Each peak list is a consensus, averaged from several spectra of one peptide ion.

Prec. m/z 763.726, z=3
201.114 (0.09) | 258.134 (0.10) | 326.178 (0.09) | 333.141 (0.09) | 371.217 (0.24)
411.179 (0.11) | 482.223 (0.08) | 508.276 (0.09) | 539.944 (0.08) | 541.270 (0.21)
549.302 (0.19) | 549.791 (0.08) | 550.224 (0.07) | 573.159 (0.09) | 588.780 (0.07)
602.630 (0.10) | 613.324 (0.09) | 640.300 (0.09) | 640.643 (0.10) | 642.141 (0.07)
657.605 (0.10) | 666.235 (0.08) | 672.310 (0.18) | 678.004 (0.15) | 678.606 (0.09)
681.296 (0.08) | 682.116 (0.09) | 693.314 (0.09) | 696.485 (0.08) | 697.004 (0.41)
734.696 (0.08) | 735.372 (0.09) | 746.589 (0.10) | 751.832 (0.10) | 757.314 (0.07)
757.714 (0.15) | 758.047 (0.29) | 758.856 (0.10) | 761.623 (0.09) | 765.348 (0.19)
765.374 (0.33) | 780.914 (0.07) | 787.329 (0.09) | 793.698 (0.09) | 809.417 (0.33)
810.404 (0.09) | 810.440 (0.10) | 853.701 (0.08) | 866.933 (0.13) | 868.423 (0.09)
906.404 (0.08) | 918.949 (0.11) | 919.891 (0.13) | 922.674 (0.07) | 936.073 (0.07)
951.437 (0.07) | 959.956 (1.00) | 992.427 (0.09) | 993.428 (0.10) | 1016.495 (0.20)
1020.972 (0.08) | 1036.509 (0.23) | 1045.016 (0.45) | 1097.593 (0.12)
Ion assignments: y4 = 508.276; y9 = 1097.593; y9(2+) = 549.302; y10(2+) = 613.324; y13(2+) = 780.914; y14(2+) = 809.417; y15(2+) = 866.933; y17(2+) = 959.956; y18(2+) = 1016.495; y18(3+) = 678.004; y19(2+) = 1045.016; y19(3+) = 697.004; y20(3+) = 734.696; b2 = 201.114; b3 = 258.134; b4 = 371.217; b7 = 672.310; y17-NH3(2+) = 951.437; y19-NH3(2+) = 1036.509; b14-NH3(2+) = 693.314; precursor-H2O(3+) = 757.714; precursor-NH3(3+) = 758.047
Suggested sequence: SIGLGEDGPTHQPIEHLVSFR
Match probability: 90%
Modifications: none; Chemical formula: C101H157N29O32; Theoretical neutral mass: 2288.1549 Da; Source protein: Transketolase, chloroplastic (Q7SIC9); Residues: 476-496; Protein's organism: Zea mays; Residues whose order the peaks leave open: G5-E6, P9-H11, P13-L17, V18-R21

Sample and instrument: The sample comes from Zea mays. Fragmentation was done with CID.